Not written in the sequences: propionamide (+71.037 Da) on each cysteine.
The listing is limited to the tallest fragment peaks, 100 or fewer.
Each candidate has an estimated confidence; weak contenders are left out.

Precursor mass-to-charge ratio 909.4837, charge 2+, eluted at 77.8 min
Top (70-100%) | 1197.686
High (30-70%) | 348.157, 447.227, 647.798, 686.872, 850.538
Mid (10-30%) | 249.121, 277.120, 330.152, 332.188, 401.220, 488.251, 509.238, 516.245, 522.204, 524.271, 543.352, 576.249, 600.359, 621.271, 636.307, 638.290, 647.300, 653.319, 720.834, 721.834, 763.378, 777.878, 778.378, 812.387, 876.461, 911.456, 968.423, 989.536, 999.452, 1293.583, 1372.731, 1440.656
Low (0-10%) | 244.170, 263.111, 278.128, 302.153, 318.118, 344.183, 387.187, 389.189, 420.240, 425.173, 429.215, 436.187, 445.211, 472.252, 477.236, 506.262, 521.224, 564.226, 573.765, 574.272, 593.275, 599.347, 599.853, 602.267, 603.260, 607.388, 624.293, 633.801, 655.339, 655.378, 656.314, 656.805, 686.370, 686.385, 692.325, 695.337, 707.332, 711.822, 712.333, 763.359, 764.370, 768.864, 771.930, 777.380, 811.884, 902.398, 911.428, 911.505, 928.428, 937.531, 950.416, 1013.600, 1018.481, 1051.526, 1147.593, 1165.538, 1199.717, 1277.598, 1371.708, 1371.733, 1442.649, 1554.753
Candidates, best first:
1. EFAVCPSYPPIVTVPK	0.99
Mods: only the fixed ones
Formula: C86H132N18O23S
Calculated monoisotopic mass: 1816.9433 Da
Mass error: +5.2 ppm
Intensity explained: 35%
Bond coverage: 8 of 15
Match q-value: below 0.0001
Protein match: Myotubularin-related protein 9 (MTMR9, Q96QG7)
Organism: Homo sapiens
Neutral mass: 1816.953 Da
Order not fixed by the main ion series: E1-F2, P6-S7, P9-I11, V12-V14, P15-K16
Ions assigned:
- y2, 244.17
- a2, 249.12
- b2, 277.12
- b3, 348.16
- b4-H2O, 429.22
- PSYP internal, 445.21
- b4, 447.23
- CPSY internal, 522.20
- y5, 543.35
- a5, 593.28
- y11^2+, 599.35
- y11^2+ isotope, 599.85
- y11^2+ 2nd isotope, 600.36
- b5-H2O, 603.26
- b5, 621.27
- y12^2+, 686.37
- y8, 850.54
- b8-H2O, 950.42
- b8, 968.42
- y9, 1013.60
- y11, 1197.69
- y12, 1371.73
Probable co-eluting peptide: ELTEEKESAFEFLSSA [z=2] - b3 344.18, y5 524.27, b5 602.27, y6 653.32, b11 1293.58, b12 1440.66

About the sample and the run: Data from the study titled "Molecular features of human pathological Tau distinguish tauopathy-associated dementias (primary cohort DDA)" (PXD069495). Origin (species): Homo sapiens. Cortex homogenised, sarkosyl-insoluble fraction isolated by ultracentrifugation, FASP trypsin digestion with acrylamide alkylation, C18 desalting; nanoElute C18 90 min gradient on timsTOF Pro in DDA-PASEF mode. Sample conditions: material: cerebral cortex; clinical group: chronic traumatic encephalopathy; extract: sarkosyl-insoluble fraction. The enzyme used for digestion was trypsin. Spectra were acquired on timsTOF Pro.